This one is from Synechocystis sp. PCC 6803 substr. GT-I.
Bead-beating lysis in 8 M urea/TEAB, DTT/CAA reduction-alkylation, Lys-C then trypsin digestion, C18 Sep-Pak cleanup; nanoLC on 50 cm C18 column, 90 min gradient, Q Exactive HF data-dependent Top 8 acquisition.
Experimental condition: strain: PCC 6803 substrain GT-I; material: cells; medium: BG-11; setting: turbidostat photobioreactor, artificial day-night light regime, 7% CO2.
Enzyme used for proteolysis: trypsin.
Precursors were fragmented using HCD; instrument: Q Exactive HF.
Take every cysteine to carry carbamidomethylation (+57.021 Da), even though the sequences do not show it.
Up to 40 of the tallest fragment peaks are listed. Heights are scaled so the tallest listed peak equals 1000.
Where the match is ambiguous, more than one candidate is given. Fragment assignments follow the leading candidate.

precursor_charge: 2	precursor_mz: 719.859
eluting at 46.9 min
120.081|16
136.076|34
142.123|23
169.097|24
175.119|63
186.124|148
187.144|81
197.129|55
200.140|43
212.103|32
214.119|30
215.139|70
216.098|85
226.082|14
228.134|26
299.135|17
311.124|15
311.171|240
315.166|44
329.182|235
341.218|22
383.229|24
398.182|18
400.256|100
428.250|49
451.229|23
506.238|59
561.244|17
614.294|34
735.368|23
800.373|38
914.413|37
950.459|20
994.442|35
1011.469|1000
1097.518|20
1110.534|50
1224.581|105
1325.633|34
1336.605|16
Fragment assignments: y1 +R at 175.12, y3 +FE at 451.23, y4 +Y at 614.29, y5 +W at 800.37, y6 +N at 914.41, y7 +P at 1011.47, y7++ at 506.24, y8 +V at 1110.53, y9 +N at 1224.58, y10 +T at 1325.63, b2 +IT at 215.14, b3 +N at 329.18, b4 +V at 428.25, y7-NH3 at 994.44, b2-H2O at 197.13, b3-H2O at 311.17, a2 at 187.14, a4 at 400.26, NV-CO internal at 186.12, PN internal at 212.10, NV internal at 214.12, TN internal at 216.10, TNV internal at 315.17, PNW internal at 398.18, PNWY internal at 561.24, Imm-F at 120.08, Imm-Y at 136.08
Proposed peptide: ITNVPNWYFER
Posterior probability: 99%
Modified residues: none
Chemical formula: C68H95N17O18
Explained intensity: 90%
Backbone bonds with an ion: 9 of 10
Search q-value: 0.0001
Protein match: Uncharacterized protein sll0944 (sll0944, P77971)
Position in protein: 84-94
Species: Synechocystis sp.
Observed mass: 1437.703 Da
Order not shown by the fragments: F9-E10